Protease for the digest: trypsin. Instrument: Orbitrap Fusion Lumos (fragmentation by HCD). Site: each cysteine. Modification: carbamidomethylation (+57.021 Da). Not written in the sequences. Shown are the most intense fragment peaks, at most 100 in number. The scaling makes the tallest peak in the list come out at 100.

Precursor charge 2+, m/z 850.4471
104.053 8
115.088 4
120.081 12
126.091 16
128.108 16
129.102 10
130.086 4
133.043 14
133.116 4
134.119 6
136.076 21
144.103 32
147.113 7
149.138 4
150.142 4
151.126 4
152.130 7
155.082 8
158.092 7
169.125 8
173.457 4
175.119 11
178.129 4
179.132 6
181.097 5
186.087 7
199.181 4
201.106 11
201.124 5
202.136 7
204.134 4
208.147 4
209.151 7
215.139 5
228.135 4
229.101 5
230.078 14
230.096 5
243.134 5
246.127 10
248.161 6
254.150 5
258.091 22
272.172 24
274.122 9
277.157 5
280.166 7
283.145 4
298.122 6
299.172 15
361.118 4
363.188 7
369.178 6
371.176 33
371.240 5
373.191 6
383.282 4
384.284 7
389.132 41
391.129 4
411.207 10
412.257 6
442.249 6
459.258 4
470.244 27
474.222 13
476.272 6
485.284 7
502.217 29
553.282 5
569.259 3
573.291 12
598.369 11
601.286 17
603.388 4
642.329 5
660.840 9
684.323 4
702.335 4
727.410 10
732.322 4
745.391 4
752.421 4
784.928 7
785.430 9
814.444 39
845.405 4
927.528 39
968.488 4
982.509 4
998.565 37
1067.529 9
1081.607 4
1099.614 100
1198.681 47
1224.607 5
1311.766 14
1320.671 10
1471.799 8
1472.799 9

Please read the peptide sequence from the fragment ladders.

Precursor record: m/z 850.4471 | charge 2+ | neutral mass 1698.880 Da.

y ions read from the C-terminal end; the starting point is water plus a proton (19.018):
y1 175.119: +156.101 = R
y2 272.172: +97.053 = P
y3 371.240: +99.068 = V
y4 485.284: +114.044 = N
y5 598.369: +113.085 = L/I
y6 727.410: +129.041 = E
y7 814.444: +87.034 = S
y8 927.528: +113.084 = L/I
y9 998.565: +71.037 = A
y10 1099.614: +101.049 = T
y11 1198.681: +99.067 = V
y12 1311.766: +113.085 = L/I
y13 1471.799: +160.033 = C(+57.02)
Delta mass, final y ion to intact peptide (MH+): 228.09 = possibly M + P, or N + N (order not shown)

Start at 1.007 (a proton) and follow the b series from the N-terminus:
b2 229.101: +228.094 = possibly D + L/I, or E + V, or M + P, or N + N (order not shown)
b3 389.132: +160.031 = C(+57.02)
b4 502.217: +113.085 = L/I
b5 601.286: +99.069 = V
b6 702.335: +101.049 = T

From these steps alone: [228.094 Da]CLVTALSELNVPR. L stands for leucine or isoleucine, which have the same mass.

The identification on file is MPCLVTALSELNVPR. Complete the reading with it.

228.094 Da is MP, whose residues add up to 228.093.
The whole peptide comes to 1698.880 Da, against 1698.880 measured.

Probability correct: 99%
Interpreted peaks: 1099.61 [y10] | 1198.68 [y11] | 389.13 [b3] | 814.44 [y7] | 927.53 [y8] | 998.57 [y9] | 371.18 [internal PCL] | 502.22 [b4] | 470.24 [internal PCLV] | 272.17 [y2] | 258.09 [internal PC] | 601.29 [b5] | 1311.77 [y12] | 133.04 [imm. C(cam)] | 474.22 [a4] | 573.29 [a5] | 175.12 [y1] | 201.11 [a2] | 598.37 [y5] | 727.41 [y6] | 246.13 [internal CL-CO] | 274.12 [internal CL] | 1472.80 [y13 isotope] | 785.43 [y14++ isotope] | 104.05 [imm. M] | 1471.80 [y13] | 158.09 [y1-NH3] | 485.28 [y4] | 784.93 [y14++] | 373.19 [internal CLV] | 243.13 [internal EL] | 642.33 [internal PCLVTA] | 229.10 [b2] | 230.10 [internal PC-CO] | 371.24 [y3] | 215.14 [internal EL-CO] | 201.12 [internal VT] | 1081.61 [y10-H2O] | 228.14 [internal LN] | 702.34 [b6] | 684.32 [b6-H2O]